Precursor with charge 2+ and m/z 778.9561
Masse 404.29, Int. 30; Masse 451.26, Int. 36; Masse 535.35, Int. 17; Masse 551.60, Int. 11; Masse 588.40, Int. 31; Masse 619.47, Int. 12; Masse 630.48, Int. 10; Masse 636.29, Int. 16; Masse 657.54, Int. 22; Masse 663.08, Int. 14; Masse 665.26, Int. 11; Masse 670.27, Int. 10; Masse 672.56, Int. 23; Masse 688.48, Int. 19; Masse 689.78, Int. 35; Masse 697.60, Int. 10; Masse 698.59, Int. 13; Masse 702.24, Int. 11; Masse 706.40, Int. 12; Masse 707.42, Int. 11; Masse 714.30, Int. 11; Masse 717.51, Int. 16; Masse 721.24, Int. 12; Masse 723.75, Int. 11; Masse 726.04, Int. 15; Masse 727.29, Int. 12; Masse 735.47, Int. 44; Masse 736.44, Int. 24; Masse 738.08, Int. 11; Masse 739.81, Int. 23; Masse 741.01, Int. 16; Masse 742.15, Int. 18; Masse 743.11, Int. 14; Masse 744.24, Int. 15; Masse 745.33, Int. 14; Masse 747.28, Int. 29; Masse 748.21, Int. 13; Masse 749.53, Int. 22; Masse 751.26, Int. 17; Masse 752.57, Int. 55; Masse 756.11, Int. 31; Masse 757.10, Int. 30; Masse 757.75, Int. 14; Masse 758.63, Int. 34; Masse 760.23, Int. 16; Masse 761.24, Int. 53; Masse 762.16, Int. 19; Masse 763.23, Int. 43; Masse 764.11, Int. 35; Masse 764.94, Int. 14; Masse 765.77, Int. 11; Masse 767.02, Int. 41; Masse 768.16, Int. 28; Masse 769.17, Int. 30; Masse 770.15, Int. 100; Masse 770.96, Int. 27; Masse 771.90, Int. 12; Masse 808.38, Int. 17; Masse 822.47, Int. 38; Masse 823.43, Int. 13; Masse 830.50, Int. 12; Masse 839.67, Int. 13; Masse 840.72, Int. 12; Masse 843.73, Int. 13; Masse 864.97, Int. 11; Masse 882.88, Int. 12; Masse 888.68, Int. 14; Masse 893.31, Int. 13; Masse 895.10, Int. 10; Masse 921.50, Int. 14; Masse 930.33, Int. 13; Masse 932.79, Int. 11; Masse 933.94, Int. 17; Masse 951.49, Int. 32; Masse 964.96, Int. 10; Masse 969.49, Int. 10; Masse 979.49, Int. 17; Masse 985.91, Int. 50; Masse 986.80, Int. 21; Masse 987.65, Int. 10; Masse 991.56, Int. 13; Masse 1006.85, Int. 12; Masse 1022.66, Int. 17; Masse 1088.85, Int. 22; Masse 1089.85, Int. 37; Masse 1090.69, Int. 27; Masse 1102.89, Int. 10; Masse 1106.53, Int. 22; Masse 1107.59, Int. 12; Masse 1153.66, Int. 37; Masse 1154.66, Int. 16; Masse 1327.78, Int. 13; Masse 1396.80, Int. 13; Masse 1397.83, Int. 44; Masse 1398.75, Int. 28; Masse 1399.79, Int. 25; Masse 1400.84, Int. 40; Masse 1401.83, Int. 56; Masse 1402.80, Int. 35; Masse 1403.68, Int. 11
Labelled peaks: 451.26 [y1 +K(+304.21)], 588.40 [y2 +H], 822.47 [y4 +SF], 921.50 [y5 +V], 1022.66 [y6 +T], 1153.66 [y7 +M], 404.29 [b1 +(+304.21)-V], 535.35 [b2 +M], 636.29 [b3 +T], 969.49 [b6 +VSF], 1106.53 [b7 +H], 717.51 [b4-H2O or y3-H2O], 735.47 [y3 or b4], 770.15 [precursor-H2O++], 823.43 [y4 isotope], 1107.59 [b7 isotope], 1154.66 [y7 isotope]
Call: (+304.21)-VMTVSFHK(+304.21)
Match confidence: confident
Mass error: -4.2 ppm; Explained intensity: 22%; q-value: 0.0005; Residues the ladder does not order: S5-F6

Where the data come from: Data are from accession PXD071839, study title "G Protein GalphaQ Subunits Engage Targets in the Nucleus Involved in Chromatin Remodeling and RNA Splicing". The sample comes from Homo sapiens. The protein sample was treated with trypsin for digestion. Fragmentation was carried out by CID, with Orbitrap Fusion as the instrument. Fragment m/z values are accurate only to about 0.5.